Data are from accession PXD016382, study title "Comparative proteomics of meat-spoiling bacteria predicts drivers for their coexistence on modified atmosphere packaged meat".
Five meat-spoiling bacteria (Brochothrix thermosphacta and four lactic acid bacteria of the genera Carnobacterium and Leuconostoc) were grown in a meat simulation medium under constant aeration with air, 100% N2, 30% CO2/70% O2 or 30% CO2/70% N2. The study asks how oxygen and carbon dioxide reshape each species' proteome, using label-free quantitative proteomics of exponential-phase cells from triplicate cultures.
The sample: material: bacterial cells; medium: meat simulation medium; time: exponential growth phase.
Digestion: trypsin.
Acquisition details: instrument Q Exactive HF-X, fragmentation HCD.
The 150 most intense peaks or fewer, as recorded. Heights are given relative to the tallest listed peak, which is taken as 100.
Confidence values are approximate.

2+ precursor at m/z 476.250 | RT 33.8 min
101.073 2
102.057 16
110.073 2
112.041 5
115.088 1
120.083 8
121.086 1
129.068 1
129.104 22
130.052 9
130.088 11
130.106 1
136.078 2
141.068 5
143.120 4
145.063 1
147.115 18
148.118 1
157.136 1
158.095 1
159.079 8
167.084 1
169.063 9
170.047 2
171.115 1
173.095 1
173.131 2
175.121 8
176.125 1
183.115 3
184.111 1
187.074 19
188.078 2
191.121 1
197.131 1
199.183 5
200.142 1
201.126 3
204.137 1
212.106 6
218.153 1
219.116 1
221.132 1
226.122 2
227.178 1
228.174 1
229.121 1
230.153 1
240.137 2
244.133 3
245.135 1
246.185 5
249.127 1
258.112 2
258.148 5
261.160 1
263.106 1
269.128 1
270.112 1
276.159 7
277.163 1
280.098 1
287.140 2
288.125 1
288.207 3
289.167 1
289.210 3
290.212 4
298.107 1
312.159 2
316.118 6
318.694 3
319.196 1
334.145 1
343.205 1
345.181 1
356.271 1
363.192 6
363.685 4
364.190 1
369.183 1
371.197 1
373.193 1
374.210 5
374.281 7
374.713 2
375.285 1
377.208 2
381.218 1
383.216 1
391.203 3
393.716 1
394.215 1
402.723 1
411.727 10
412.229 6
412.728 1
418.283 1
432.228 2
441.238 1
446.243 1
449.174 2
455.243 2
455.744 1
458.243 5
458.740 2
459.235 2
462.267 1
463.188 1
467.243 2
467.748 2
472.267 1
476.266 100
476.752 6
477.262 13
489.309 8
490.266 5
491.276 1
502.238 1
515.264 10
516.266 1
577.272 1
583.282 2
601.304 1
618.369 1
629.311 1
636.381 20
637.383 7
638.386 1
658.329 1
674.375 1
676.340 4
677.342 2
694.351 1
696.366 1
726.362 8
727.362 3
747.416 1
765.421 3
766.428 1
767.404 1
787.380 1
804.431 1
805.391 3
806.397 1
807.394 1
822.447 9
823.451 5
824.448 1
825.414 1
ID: [Acetyl]-SGEFDKVK, probability 99%
Mods: acetylation on the N-terminus | Theoretical neutral mass: 950.4709 Da | Bond coverage: 7 of 7 | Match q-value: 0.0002 | From protein: CsbD family protein (csbD, A0A291BYV3) | Location: 2-9 | Organism: Brochothrix thermosphacta
Annotated peaks: 147.115 y1; 246.185 y2; 374.281 y3; 489.309 y4; 636.381 y5; 318.694 y5²⁺; 765.421 y6; 383.216 y6²⁺; 822.447 y7; 411.727 y7²⁺; 130.052 b1; 187.074 b2; 316.118 b3; 463.188 b4; 805.391 b7; 129.104 y1-H2O; 130.088 y1-NH3; 228.174 y2-H2O; 356.271 y3-H2O; 618.369 y5-H2O; 747.416 y6-H2O; 374.210 y6-H2O²⁺; 804.431 y7-H2O; 402.723 y7-H2O²⁺; 169.063 b2-H2O; 298.107 b3-H2O; 787.380 b7-H2O; 102.057 a1; 159.079 a2; 288.125 a3; 467.243 parent-H2O²⁺; 244.133 int(DK); 263.106 int(FD); 334.145 int(GEF); 343.205 int(DKV); 391.203 int(FDK); 449.174 int(GEFD); 120.083 immonium F; 121.086 immonium F isotope; 130.106 y1-H2O isotope; 148.118 y1 isotope; 188.078 b2 isotope; 245.135 int(DK) isotope; 319.196 y5²⁺ isotope; 374.713 y6-H2O²⁺ isotope; 375.285 y3 isotope; 412.229 y7²⁺ isotope; 412.728 y7²⁺ 2nd isotope; 467.748 parent-H2O²⁺ isotope; 637.383 y5 isotope; 638.386 y5 2nd isotope; 766.428 y6 isotope; 806.397 b7 isotope; 807.394 b7 2nd isotope; 823.451 y7 isotope; 824.448 y7 2nd isotope